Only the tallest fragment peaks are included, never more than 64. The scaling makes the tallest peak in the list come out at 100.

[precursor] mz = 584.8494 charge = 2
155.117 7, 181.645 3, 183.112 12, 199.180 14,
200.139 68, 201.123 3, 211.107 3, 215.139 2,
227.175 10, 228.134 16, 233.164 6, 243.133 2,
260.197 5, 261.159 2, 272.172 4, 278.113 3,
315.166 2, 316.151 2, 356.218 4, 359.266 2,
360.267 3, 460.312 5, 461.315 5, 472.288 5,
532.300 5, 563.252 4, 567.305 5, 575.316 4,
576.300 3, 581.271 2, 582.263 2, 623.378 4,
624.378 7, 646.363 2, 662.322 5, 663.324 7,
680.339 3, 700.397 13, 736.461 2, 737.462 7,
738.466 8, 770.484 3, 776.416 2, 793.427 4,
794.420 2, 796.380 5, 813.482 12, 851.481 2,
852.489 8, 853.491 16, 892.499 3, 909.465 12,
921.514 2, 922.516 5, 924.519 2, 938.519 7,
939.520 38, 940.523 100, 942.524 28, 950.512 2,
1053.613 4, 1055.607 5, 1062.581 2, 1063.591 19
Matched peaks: y2 +PR at 272.172, y4 +TV at 472.288, y6 +DL at 700.397, y7 +I at 813.482, y8 +E at 942.524, y9 +L at 1055.607, b2 +IL at 227.175, b3 +E at 356.218, y8-H2O at 924.519, a2 at 199.180
Best match: ILEIDLTVPR - 0.99
Molecular formula: C53H93N13O16; Error: -1.8 ppm; Matched intensity: 17%; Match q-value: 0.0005; Organism: Saccharomyces cerevisiae; Observed mass: 1167.684 Da; Order taken from the database: D5-L6, T7-V8, P9-R10

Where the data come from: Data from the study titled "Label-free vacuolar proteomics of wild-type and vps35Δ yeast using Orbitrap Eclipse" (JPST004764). The sample was prepared from Saccharomyces cerevisiae. Vacuole isolation from stationary-phase cells; digestion with the Preomics iST kit; label-free DDA on an Orbitrap Eclipse with FAIMS (-45/-65 V); Proteome Discoverer search against UniProt yeast, 1% FDR. The sample: strain: BY4741; material: isolated vacuoles; genotype: vps35 deletion; time: stationary phase. The digesting enzyme was trypsin. The instrument in this experiment was Orbitrap Eclipse; ions were fragmented by HCD.